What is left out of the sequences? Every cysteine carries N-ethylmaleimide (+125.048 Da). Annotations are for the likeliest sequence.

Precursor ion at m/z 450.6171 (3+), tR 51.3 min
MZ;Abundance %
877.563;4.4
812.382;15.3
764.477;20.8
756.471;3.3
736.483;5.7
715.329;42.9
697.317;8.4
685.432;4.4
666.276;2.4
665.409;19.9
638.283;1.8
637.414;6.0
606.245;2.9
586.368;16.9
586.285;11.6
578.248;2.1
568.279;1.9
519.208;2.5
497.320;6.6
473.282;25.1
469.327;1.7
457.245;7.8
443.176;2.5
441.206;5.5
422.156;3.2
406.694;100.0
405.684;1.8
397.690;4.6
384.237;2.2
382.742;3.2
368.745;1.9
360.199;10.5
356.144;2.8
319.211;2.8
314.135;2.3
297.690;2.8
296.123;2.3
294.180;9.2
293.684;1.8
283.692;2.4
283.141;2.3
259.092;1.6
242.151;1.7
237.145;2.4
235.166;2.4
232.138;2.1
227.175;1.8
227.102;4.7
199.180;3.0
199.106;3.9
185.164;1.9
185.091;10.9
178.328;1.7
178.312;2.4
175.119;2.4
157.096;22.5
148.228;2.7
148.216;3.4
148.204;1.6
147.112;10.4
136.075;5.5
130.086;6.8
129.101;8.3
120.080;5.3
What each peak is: [(175.119, "y1 +R"), (232.138, "y2 +G"), (360.199, "y3 +Q"), (473.282, "y4 +I"), (237.145, "y4++"), (586.368, "y5 +I"), (293.684, "y5++"), (685.432, "y6 +V"), (756.471, "y7 +A"), (384.237, "b3 +IRN"), (497.320, "b4 +I"), (297.690, "b5++ +P"), (665.409, "b6 +A"), (764.477, "b7 +V"), (382.742, "b7++"), (877.563, "b8 +I"), (469.327, "a4"), (637.414, "a6"), (736.483, "a7")]
Assignment: IRNIPAVIIQGR [firm]
Modified residues: none
Formula: C60H108N20O15
Theoretical neutral mass: 1348.8303 Da
Cleavages seen: 9 of 11
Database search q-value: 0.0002
Observed mass: 1348.829 Da

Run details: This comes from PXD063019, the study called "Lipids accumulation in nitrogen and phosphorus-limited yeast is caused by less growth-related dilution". Species listed for the study: Yarrowia lipolytica and Rhodotorula toruloides. Digestion of the proteins employed trypsin. Fragmentation was done with HCD.